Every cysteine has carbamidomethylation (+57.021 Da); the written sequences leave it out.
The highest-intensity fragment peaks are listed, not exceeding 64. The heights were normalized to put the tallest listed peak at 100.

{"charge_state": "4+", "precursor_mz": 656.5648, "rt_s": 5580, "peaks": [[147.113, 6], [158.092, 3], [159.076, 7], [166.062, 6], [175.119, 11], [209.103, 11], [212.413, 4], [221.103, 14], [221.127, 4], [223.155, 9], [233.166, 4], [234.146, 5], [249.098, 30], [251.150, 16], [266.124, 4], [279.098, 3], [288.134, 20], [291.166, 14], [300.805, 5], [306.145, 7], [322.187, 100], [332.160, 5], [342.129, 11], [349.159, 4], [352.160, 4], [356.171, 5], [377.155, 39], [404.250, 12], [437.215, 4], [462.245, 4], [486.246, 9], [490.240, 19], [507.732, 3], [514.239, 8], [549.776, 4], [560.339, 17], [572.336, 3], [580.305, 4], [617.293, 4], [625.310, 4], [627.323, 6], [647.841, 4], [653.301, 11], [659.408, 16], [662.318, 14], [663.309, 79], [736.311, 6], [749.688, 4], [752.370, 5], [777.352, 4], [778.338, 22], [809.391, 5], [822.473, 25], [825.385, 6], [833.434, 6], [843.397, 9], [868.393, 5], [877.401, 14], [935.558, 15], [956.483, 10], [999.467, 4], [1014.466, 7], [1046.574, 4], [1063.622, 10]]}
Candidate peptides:
- GTFAHLSELHCDKLHVDPEN(+0.98)FR (99%)
PTMs: deamidation on N20
Molecular formula: C115H171N33O36S
Calculated monoisotopic mass: 2622.2285 Da
Explained intensity: 53%
Backbone bonds with an ion: 14 of 21
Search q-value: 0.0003
Residues whose order the peaks leave open: G1-T2, S7-E8, H10-L14, P18-E19
Assigned peaks: y2 322.187; y5 663.309; y6 778.338; b3-H2O 288.134; HL internal 251.150; y7 877.401; AH internal 209.103; y1 175.119; DPE internal 342.129; b9 956.483; HL-CO internal 223.155; a5 486.246; b8 843.397; b5 514.239; b3 306.145; y8 1014.466; b2 159.076; b8-H2O 825.385; b6 627.323; FAH internal 356.171; y5 2+ 332.160; y3 437.215; y18 3+ 749.688; HVD internal 352.160; y1-NH3 158.092; y8 2+ 507.732

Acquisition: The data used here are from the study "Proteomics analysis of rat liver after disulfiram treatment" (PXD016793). The specimen is from Rattus norvegicus. Recorded for this sample: strain: Sprague-Dawley; material: liver; treatment: disulfiram; dose: 100 mg/kg body weight; medium: standard diet; time: 12 weeks. Cleaved with trypsin. The instrument was Q Exactive, and the fragmentation method was HCD.